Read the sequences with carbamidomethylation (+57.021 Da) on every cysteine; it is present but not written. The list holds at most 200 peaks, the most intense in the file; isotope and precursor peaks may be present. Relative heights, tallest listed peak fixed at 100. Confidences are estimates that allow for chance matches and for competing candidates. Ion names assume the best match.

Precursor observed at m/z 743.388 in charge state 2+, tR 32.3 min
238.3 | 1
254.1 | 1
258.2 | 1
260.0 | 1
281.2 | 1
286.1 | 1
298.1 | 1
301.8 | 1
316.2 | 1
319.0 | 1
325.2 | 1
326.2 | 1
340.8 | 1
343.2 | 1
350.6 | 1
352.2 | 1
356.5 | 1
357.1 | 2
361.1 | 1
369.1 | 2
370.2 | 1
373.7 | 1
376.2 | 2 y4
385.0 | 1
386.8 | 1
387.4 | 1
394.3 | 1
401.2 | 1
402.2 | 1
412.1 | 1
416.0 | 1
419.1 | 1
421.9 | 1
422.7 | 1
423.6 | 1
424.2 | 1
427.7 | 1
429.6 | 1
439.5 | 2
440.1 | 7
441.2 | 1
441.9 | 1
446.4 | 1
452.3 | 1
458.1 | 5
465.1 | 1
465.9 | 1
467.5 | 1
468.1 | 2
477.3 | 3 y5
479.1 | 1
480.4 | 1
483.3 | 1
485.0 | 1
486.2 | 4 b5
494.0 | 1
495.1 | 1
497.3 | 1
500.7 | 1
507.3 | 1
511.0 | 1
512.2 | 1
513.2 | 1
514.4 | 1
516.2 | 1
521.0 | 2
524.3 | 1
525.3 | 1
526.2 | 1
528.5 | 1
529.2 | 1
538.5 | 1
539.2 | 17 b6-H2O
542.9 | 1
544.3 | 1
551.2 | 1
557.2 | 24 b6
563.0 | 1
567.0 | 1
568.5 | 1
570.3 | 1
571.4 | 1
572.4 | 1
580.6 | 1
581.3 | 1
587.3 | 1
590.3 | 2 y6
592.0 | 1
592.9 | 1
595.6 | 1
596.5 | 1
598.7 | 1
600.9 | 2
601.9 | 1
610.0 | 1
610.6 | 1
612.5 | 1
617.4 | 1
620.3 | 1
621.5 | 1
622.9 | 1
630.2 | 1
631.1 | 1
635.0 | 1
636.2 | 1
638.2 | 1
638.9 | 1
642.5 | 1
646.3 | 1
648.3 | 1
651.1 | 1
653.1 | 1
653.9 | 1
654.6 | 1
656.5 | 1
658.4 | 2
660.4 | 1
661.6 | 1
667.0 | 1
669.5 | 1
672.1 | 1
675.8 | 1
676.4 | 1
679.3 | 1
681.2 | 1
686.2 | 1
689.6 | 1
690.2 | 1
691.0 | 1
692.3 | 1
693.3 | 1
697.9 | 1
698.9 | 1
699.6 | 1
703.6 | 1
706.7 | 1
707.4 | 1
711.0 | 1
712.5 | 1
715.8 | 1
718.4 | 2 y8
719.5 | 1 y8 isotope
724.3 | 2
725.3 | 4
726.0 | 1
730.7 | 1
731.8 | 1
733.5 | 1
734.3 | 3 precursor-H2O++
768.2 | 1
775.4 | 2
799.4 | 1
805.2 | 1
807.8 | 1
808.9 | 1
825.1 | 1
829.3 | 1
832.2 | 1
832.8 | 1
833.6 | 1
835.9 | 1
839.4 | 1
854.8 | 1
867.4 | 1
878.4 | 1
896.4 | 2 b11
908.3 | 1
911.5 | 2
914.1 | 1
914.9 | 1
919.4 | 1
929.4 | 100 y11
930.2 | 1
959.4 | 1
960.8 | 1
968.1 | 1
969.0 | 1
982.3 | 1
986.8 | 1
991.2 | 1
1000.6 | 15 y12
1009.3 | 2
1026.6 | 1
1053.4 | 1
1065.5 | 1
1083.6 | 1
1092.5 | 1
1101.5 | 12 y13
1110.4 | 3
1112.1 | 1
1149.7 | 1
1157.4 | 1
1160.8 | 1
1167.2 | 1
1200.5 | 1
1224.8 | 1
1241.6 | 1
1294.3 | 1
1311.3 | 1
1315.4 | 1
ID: AVDVTAPGGGALTGGSR
Estimated confidence: 99%
Cleavages seen: 7 of 16; From protein: Cold shock protein-1 (P0582D05.112, A0A0P0XBD5); Protein positions: 66-82; Protein's organism: Oryza sativa; Observed mass: 1484.761 Da; Order taken from the database: A1-V4, P7-G9, G10-A11, G14-R17

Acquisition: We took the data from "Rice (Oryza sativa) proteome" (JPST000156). The sample was taken from Oryza sativa. Recorded for this sample: material: undifferentiated cultured cells; extract: tryptic digest; fraction: SCX flow-through. For digestion, trypsin was used. The fragmentation method was CID, and the measurements were made on LTQ Orbitrap. The fragment scans are low resolution (about ±0.5 m/z).